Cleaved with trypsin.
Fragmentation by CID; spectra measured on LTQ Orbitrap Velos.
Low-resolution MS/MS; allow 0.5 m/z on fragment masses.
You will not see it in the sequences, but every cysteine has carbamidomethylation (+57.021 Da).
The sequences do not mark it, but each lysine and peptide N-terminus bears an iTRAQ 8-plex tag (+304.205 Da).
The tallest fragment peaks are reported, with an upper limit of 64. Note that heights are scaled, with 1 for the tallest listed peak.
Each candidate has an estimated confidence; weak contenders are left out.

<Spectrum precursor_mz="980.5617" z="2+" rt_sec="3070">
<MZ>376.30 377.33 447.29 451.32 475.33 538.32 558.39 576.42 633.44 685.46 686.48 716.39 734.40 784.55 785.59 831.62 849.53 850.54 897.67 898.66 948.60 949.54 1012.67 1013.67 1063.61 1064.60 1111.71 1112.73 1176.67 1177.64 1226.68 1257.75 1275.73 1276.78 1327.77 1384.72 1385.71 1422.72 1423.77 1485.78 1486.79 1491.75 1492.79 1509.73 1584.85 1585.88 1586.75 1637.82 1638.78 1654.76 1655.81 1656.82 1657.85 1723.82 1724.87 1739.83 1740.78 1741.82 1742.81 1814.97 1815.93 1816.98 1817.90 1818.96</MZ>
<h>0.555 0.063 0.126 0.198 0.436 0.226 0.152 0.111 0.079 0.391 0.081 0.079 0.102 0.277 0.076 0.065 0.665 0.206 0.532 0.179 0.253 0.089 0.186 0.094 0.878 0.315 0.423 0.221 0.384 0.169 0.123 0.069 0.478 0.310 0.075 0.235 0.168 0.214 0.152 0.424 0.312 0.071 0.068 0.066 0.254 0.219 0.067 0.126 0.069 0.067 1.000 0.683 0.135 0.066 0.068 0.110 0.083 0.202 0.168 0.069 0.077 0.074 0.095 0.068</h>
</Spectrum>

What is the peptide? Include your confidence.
{"AVTGTDVDIVFSK": "secure, 99%"}

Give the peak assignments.
b(1) 376.30; b(1) iso1 377.33; a(2) 447.29; y(1) 451.32; b(2) 475.33; y(2) 538.32; b(3)-H2O 558.39; b(3) 576.42; b(4) 633.44; y(3) 685.46; y(3) iso1 686.48; b(5)-H2O 716.39; b(5) 734.40; y(4) 784.55; y(4) iso1 785.59; b(6)-H2O 831.62; b(6) 849.53; b(6) iso1 850.54; y(5) 897.67; y(5) iso1 898.66; b(7) 948.60; b(7) iso1 949.54; y(6) 1012.67; y(6) iso1 1013.67; b(8) 1063.61; b(8) iso1 1064.60; y(7) 1111.71; y(7) iso1 1112.73; b(9) 1176.67; b(9) iso1 1177.64; y(8) 1226.68; b(10)-H2O 1257.75; b(10) 1275.73; b(10) iso1 1276.78; y(9) 1327.77; y(10) 1384.72; y(10) iso1 1385.71; b(11) 1422.72; b(11) iso1 1423.77; y(11) 1485.78; y(11) iso1 1486.79; b(12)-H2O 1491.75; b(12)-H2O iso1 1492.79; b(12) 1509.73; y(12) 1584.85; y(12) iso1 1585.88

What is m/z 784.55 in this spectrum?
m/z: 784.55 | Ion: y(4) | Description: the last 4 residues (VFSK), charge 1+

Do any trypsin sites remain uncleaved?
No, none.

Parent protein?
Tubulin polymerization-promoting protein family member 3 (Tppp3, Q5PPN5, Rattus norvegicus), residues 49 to 61.